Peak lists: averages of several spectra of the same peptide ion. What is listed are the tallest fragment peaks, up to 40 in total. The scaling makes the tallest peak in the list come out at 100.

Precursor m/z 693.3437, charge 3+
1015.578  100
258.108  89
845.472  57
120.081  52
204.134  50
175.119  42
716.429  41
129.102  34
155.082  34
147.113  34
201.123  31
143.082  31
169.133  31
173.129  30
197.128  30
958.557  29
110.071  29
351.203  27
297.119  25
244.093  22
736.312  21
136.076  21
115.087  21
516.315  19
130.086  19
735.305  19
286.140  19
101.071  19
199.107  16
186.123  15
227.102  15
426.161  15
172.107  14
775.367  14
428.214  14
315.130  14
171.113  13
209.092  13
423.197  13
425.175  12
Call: QANELPGAPSQEEAVIAFGK and a sodium ion in place of a proton (+21.982 Da), position not fixed by the fragments (prob. 0.60)
Ion assignments:
101.071: a(1)+
120.081: immonium F
129.102: y(1)-H2O+
130.086: y(1)-NH3+
147.113: y(1)+
172.107: a(2)+
186.123: y(2)-H2O+
204.134: y(2)+
286.140: a(3)+
297.119: b(3)-NH3+
315.130: internal-ANE
351.203: y(3)+
425.175: b(4)-H2O+
426.161: b(4)-NH3+
428.214: internal-ANEL

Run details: Material from Escherichia coli was analysed. Fragmentation was done with HCD.